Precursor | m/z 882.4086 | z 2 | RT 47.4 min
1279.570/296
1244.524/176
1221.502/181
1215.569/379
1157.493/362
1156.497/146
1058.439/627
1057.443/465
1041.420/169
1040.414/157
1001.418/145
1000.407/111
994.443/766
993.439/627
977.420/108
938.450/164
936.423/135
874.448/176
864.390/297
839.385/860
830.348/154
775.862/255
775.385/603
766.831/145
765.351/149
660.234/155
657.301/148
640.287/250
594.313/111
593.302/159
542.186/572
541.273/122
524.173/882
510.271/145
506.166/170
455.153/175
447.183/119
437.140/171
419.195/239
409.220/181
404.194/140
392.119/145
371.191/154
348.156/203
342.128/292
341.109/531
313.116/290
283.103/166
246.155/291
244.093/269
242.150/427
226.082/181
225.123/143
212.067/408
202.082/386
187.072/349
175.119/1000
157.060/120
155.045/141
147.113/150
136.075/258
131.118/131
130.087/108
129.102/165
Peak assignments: 175.119: y1 +R, 839.385: y7, 938.450: y8 +V, 1279.570: y11 +PED, 640.287: y11++, 242.150: b2 +LQ, 371.191: b3 +E, 541.273: y5-CH4SO, 775.385: y7-CH4SO, 874.448: y8-CH4SO, 1215.569: y11-CH4SO, 225.123: b2-NH3
Candidates, best first: {"LQENPEDVPHGEM(+15.99)PR": "probable, 90%"}
Mods: oxidation on M13
Chemical formula: C73H114N22O27S
Mass error: +4.6 ppm
Bonds covered: 6 of 14
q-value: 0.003
Source protein: DNA replication licensing factor mcm-5 (mcm-5, Q21902)
Observed mass: 1762.803 Da

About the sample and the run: Species in the dataset: Caenorhabditis elegans and Homo sapiens. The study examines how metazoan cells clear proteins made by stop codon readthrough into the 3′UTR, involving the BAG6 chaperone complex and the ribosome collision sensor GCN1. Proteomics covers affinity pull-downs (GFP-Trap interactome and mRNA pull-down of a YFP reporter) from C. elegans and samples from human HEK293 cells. The peptides come from proteins digested with trypsin. Data were collected with HCD fragmentation on Q Exactive HF.